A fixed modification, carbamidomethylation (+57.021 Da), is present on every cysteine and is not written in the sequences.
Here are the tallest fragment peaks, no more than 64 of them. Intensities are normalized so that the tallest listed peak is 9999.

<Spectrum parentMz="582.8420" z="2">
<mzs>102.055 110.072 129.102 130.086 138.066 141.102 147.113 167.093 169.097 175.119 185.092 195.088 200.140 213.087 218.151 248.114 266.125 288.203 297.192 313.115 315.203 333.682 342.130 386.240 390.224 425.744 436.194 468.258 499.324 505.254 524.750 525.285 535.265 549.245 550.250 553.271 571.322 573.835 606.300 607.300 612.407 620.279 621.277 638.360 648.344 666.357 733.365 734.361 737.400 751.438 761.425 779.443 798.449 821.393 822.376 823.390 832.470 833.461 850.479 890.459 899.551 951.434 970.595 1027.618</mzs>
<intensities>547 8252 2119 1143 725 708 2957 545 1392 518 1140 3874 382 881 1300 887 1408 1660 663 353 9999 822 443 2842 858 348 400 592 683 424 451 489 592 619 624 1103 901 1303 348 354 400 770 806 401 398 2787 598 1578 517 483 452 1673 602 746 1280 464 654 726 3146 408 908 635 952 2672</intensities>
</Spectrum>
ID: HGASTVLLAPAK
Estimated probability: 0.99
Other candidates: none found
Modified residues: none
Molecular formula: C52H89N15O15
Calculated monoisotopic mass: 1163.6663 Da
Precursor error: +2.7 ppm
Backbone bonds with an ion: 9 of 11
Source protein: Small ribosomal subunit protein uS5 (rpsE, Q2SU44)
Protein positions: 95-106
Organism: Burkholderia thailandensis
Neutral mass: 1163.669 Da
Order taken from the database: S4-V6
Peak identities: immonium H at 110.072; y1-H2O at 129.102; y1-NH3 at 130.086; AP-CO internal at 141.102; y1 at 147.113; a2 at 167.093; AP internal at 169.097; b2 at 195.088; y2-H2O at 200.140; y2 at 218.151; b3-H2O at 248.114; b3 at 266.125; y3-H2O at 297.192; y3 at 315.203; b7 2+ at 333.682; y4 at 386.240; b8 2+ at 390.224; b9 2+ at 425.744; b5-H2O at 436.194; y5 at 499.324; b6-H2O at 535.265; b6 at 553.271; prec-H2O 2+ at 573.835; y6 at 612.407; a7 at 638.360; b7-H2O at 648.344; b7 at 666.357; b8-H2O at 761.425; b8 at 779.443; b9-H2O at 832.470; b9 at 850.479; y9 at 899.551; y10 at 970.595; y11 at 1027.618

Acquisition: The study's record names Homo sapiens and Burkholderia thailandensis. Sample details: extract: total lysate (input); fraction: gel band 10. The protease used was trypsin. For these measurements the instrument was Q Exactive.